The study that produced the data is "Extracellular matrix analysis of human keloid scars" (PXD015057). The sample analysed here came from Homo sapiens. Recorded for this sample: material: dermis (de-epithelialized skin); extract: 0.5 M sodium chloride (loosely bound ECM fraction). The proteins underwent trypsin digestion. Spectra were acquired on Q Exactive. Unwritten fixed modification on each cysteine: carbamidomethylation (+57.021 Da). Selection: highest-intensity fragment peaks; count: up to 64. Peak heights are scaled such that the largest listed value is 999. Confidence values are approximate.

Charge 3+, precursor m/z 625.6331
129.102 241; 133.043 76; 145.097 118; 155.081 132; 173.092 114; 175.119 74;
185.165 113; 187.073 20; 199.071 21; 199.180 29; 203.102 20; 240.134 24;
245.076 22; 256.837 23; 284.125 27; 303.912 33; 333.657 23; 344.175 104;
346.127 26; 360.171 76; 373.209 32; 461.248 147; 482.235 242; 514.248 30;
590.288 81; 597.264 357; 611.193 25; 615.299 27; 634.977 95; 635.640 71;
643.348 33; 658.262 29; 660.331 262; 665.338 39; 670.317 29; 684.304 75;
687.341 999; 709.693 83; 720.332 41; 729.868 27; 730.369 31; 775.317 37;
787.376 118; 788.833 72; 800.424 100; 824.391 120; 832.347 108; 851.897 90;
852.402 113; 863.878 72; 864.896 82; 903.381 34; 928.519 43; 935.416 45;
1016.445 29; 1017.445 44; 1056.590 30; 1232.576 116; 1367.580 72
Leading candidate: ATEDEGSEQKIPEATNR
Probability correct: 90%
Alternatives: none in contention
Molecular formula: C75H123N23O33
Calculated monoisotopic mass: 1873.8654 Da
Intensity explained: 46%
Bonds covered: 11 of 16
Source protein: Antithrombin-III (SERPINC1, P01008)
Protein positions: 62-78
Organism: Homo sapiens
Order not fixed by the main ion series: A1-T2, G6-E8, A14-N16
Ions assigned: y6 at 687.341, y4 at 461.248, b2-H2O at 155.081, a2 at 145.097, y14^2+ at 787.376, b2 at 173.092, y15^2+ 13C at 852.402, y6^2+ at 344.175, y7 at 800.424, y15^2+ at 851.897, y5 at 590.288, y1 at 175.119, y8 at 928.519, y12^2+ at 665.338, y13^2+ 13C at 730.369, y9 at 1056.590, y6-NH3 at 670.317, b3-H2O at 284.125, y13^2+ at 729.868, internal-TED at 346.127, internal-ED at 245.076, internal-EG at 187.073